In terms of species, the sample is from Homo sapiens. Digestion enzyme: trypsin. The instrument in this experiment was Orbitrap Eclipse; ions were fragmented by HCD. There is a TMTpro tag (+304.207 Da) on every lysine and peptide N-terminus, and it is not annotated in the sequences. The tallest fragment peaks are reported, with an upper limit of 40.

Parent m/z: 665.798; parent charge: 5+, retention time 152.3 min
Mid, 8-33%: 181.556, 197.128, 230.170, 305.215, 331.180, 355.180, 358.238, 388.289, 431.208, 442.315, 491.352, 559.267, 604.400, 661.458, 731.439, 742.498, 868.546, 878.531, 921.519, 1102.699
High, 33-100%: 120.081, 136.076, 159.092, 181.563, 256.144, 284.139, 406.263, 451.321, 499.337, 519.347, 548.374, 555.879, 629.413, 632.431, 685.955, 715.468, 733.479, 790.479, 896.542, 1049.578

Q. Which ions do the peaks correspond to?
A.
* 120.08 = Imm-F
* 136.08 = Imm-Y
* 159.09 = Imm-W
* 256.14 = int. PW-CO
* 284.14 = int. PW
* 305.22 = intact tag
* 406.26 = b1
* 431.21 = int. PWF
* 442.32 = y2^2
* 451.32 = y1
* 491.35 = a2
* 499.34 = y3^2
* 519.35 = b2
* 555.88 = y4^2
* 559.27 = int. PWFQ
* 629.41 = y5^2
* 632.43 = b3
* 685.96 = y6^2
* 715.47 = b4-H2O
* 733.48 = b4
* 742.50 = y7^2
* 868.55 = a5
* 878.53 = b5-H2O
* 896.54 = b5

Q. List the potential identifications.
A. TIITYPWFQNSSVILFLNKK
P(correct): 99%

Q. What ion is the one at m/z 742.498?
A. m/z 742.498 is due to y7^2, that is, the last 7 residues (ILFLNKK), charge 2+.

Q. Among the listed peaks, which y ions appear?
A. y1, y2, y3, y4, y5, y6 and y7.